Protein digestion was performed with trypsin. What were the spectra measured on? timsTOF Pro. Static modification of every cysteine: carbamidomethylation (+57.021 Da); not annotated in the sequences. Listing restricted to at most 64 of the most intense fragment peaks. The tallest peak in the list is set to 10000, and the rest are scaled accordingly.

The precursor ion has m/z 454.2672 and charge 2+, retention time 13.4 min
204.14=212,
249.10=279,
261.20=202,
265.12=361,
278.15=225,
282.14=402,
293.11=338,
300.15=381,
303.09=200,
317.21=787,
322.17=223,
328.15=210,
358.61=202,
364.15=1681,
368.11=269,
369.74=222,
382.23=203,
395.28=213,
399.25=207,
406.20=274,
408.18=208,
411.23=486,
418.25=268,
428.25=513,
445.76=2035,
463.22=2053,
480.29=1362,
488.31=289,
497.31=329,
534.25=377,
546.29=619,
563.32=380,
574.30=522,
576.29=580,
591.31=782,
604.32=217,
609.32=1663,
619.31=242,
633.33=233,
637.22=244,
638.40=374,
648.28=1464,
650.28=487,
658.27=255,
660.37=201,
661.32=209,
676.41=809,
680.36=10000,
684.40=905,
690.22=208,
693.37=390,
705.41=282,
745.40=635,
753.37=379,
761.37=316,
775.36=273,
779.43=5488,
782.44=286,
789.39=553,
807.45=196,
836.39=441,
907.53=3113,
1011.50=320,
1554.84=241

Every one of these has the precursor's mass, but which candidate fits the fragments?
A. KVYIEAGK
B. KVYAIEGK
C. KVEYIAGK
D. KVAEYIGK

Which one? D, KVAEYIGK. The number of matched b and y ions is 2 for A, 2 for B, 2 for C and 7 for D.

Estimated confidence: 0.99
Peak labels: 265.12 is internal EY-CO, 293.11 is internal EY, 300.15 is internal VAE, 317.21 is y3+, 364.15 is internal AEY, 428.25 is b4+, 445.76 is parent-NH3++, 463.22 is internal VAEY, 480.29 is y4+, 574.30 is b5-NH3+, 591.31 is b5+, 609.32 is y5+, 680.36 is y6+, 779.43 is y7+, 907.53 is parent+